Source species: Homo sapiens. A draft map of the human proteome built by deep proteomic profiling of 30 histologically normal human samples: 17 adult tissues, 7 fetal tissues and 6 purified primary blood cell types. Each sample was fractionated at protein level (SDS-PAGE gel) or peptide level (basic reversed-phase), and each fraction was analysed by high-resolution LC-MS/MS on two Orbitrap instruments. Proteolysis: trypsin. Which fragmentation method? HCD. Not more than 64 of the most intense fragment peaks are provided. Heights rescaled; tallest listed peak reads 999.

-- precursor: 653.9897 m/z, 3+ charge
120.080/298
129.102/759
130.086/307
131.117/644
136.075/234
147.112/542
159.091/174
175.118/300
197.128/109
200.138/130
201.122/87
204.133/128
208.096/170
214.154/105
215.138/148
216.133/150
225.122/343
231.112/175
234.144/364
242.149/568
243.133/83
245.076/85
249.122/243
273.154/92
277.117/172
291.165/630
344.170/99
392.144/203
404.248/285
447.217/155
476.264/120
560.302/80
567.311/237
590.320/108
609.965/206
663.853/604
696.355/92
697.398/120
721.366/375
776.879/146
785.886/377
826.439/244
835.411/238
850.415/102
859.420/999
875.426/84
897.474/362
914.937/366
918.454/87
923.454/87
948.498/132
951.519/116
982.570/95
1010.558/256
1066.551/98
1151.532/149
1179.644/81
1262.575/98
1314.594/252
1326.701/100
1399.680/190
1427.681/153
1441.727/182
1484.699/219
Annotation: y1 +K (147.112) | y2 +S (234.144) | y3 +G (291.165) | y4 +L (404.248) | y5 +Y (567.311) | y6 +E (696.355) | y8 +RV (951.519) | y8++ (476.264) | y9 +D (1066.551) | y10++ +I (590.320) | y11 +F (1326.701) | y11++ (663.853) | y12 +D (1441.727) | y12++ (721.366) | y13++ +E (785.886) | y14++ +F (859.420) | y15++ +Q (923.454) | b2 +LQ (242.149) | y1-H2O (129.102) | y1-NH3 (130.086) | y2-H2O (216.133) | y3-H2O (273.154) | y13-H2O++ (776.879) | y14-H2O++ (850.415) | y15-NH3++ (914.937) | b2-NH3 (225.122) | b7-H2O (875.426) | a2 (214.154) | int ED (245.076) | int FE-CO (249.122) | int FE (277.117) | int FED (392.144) | immonium F (120.080) | immonium Y (136.075)
Peptide call: LQFEDFIDRVEYLGSK at M+1 [strong, 90%]
Mods: none; Chemical formula: C90H135N21O28; Monoisotopic mass: 1957.9785 Da; Cleavages seen: 14 of 15; Species: Homo sapiens; Precursor neutral mass: 1958.947 Da (M+1 peak)